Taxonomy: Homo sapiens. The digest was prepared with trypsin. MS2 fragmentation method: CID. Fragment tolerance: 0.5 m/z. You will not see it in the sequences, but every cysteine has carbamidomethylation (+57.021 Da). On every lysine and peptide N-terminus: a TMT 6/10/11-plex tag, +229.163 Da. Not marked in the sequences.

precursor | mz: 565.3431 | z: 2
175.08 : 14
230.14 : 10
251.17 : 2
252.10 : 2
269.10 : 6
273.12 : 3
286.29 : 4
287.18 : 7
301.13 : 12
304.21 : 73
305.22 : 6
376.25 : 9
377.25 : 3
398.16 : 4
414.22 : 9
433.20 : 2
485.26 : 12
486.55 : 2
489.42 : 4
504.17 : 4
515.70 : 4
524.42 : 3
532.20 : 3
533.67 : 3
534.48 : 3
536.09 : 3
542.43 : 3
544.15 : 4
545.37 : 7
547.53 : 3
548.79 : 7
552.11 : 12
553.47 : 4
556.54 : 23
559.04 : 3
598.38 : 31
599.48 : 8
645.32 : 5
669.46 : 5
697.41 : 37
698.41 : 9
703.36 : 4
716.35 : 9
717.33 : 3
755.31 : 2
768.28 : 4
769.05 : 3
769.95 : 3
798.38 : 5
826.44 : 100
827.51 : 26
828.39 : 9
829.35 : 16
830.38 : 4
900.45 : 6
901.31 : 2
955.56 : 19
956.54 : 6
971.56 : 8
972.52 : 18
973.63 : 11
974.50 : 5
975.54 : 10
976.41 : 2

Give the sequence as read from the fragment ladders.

Neutral mass 1128.672 Da (precursor m/z 565.3431, 2+).

y-ion ladder, read starting at the C-terminus, from H2O plus a proton (19.018):
y1 175.08: +156.06 = R
y2 304.21: +129.13 = E
y3 433.20: +128.99 = E
y4 532.20: +99.00 = V
y5 645.32: +113.12 = L/I
y6 716.35: +71.03 = A
y7 829.35: +113.00 = L/I
Delta mass, final y ion to intact peptide (MH+): 300.33 = A with the terminal +229.16

b series, read from the N-terminus, beginning at a proton (1.007):
b1 301.13: +300.12 = A with the terminal +229.16
b2 414.22: +113.09 = L/I
b3 485.26: +71.04 = A
b4 598.38: +113.12 = L/I
b5 697.41: +99.03 = V
b6 826.44: +129.03 = E
b7 955.56: +129.12 = E
Last b ion to whole peptide (MH+, less water): 156.11 = R

The peptide assignment is ALALVEER, for which the calculated mass is 1128.671 Da. The mass differences alone cannot distinguish L from I.

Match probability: 99%
Fragment ions: 175.08 is y1, 304.21 is y2, 433.20 is y3, 532.20 is y4, 645.32 is y5, 716.35 is y6, 829.35 is y7, 301.13 is b1, 414.22 is b2, 485.26 is b3, 598.38 is b4, 697.41 is b5, 826.44 is b6, 955.56 is b7, 273.12 is a1, 669.46 is a5, 556.54 is prec-H2O++, 599.48 is b4 isotope, 698.41 is b5 isotope, 717.33 is y6 isotope, 827.51 is b6 isotope, 830.38 is y7 isotope, 956.54 is b7 isotope